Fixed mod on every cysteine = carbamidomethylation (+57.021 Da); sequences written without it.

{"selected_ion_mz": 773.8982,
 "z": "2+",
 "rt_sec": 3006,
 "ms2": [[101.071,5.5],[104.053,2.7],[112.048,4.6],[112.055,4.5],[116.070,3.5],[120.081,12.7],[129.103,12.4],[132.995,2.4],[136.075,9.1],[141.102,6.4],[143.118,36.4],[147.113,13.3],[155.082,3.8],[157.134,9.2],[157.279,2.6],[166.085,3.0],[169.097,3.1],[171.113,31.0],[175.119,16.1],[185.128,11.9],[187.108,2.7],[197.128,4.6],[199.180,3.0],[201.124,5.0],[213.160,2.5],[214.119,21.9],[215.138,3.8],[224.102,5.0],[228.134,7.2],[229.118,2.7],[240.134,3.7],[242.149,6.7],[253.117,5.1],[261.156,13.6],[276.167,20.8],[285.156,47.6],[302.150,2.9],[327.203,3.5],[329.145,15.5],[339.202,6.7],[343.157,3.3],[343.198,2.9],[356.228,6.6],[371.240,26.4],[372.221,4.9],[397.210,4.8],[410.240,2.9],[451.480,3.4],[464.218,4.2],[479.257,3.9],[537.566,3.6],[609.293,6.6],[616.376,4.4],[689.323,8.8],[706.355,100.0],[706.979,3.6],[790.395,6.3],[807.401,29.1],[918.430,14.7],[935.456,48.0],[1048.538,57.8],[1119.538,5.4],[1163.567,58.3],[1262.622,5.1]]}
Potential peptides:
1. GLNVDLQTPGFETR (99%)
Calculated monoisotopic mass: 1545.7787 Da
Bonds covered: 10 of 13
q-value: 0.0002
From protein: Chromosomal replication initiator protein DnaA (dnaA, S6A7Q6)
Residues whose order the peaks leave open: G1-L2, G10-E12
Fragment annotation:
m/z 175.119: y1+
m/z 276.167: y2+
m/z 609.293: y5+
m/z 706.355: y6+
m/z 807.401: y7+
m/z 935.456: y8+
m/z 1048.538: y9+
m/z 1163.567: y10+
m/z 1262.622: y11+
m/z 171.113: b2+
m/z 285.156: b3+
m/z 689.323: y6-NH3+
m/z 918.430: y8-NH3+
m/z 143.118: a2+
m/z 155.082: int PG
m/z 201.124: int DL-CO
m/z 214.119: int NV
m/z 228.134: int LN
m/z 229.118: int DL
m/z 242.149: int LQ
m/z 302.150: int PGF
m/z 327.203: int LNV
m/z 329.145: int NVD
m/z 343.198: int LQT
m/z 101.071: Imm-Q
m/z 120.081: Imm-F

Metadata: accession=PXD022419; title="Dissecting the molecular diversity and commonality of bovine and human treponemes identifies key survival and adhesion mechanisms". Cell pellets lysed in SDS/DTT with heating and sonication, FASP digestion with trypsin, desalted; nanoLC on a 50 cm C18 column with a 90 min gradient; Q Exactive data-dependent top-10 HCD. Conditions of this sample: organism: Treponema pedis; material: cell pellet. Peptides were produced with trypsin as the protease. Instrument = Q Exactive.